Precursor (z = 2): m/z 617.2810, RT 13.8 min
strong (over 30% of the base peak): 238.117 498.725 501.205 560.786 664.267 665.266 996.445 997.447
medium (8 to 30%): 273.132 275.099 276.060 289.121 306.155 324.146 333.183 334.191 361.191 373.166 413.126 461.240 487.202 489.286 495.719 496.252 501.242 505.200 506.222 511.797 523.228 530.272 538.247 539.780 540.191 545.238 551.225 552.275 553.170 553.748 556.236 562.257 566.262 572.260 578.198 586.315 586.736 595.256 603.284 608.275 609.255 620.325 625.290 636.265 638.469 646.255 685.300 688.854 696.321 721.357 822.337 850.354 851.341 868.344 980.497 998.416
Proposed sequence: no confident match

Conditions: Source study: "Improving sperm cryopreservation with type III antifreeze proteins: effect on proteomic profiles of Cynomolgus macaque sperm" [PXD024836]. Conditions of this sample: organism: Macaca fascicularis; material: sperm. The peptides result from digestion with trypsin. Which instrument? timsTOF Pro.